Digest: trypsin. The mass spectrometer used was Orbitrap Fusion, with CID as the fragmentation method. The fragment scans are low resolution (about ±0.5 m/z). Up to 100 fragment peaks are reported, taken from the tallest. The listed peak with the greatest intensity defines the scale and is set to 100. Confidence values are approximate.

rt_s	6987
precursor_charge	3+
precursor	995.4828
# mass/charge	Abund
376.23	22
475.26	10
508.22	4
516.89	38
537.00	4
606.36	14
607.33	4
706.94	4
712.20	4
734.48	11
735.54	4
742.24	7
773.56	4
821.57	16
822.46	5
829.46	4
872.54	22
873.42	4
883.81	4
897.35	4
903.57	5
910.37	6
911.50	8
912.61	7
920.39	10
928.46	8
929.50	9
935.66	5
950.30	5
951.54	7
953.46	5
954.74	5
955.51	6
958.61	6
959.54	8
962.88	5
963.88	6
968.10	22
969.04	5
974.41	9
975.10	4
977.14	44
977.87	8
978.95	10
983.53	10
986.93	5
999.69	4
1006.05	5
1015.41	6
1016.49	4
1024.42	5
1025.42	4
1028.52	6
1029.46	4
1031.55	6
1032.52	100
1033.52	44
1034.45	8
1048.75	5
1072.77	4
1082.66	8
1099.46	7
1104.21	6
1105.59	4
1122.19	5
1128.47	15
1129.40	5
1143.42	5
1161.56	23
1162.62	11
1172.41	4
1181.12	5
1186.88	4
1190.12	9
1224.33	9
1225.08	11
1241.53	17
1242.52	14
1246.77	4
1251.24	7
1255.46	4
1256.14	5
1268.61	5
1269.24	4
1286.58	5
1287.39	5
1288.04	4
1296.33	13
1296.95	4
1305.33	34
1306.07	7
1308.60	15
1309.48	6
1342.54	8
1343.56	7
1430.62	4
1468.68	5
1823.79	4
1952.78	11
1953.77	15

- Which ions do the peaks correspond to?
  1032.52 -> y7; 977.14 -> b17++; 1033.52 -> y7 isotope; 516.89 -> y7++; 1305.33 -> b23++; 1161.56 -> y8; 968.10 -> b17-H2O++; 872.54 -> y13++; 376.23 -> y1; 1241.53 -> b11; 821.57 -> y5; 1308.60 -> y9; 1128.47 -> b10; 1953.77 -> b17 isotope; 606.36 -> y3; 1296.33 -> b23-H2O++ or b23-NH3++; 1952.78 -> b17; 1162.62 -> y8 isotope; 734.48 -> y4; 475.26 -> y2; 920.39 -> y14-NH3++ or y14-H2O++; 1190.12 -> b21++; 1342.54 -> b12; 1082.66 -> b19++; 928.46 -> b8; 742.24 -> b6; 1343.56 -> b12 isotope; 1309.48 -> y9 isotope; 910.37 -> b8-H2O; 1468.68 -> y10; 1122.19 -> y18++; 822.46 -> y5 isotope; 1129.40 -> b10 isotope; 735.54 -> y4 isotope; 1823.79 -> b16; 1255.46 -> b22++; 607.33 -> y3 isotope; 829.46 -> b7

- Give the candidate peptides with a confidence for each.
  AYHEQLSVAEITSSC(cam)FEPNSQMVK(tmt), 99%

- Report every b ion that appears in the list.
  b6, b7, b8, b10, b11, b12, b16, b17, b19, b21, b22 and b23.

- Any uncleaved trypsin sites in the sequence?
  Zero.

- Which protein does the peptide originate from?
  Tubulin alpha-8 chain (TUBA8, Q9NY65), residues 281 to 304.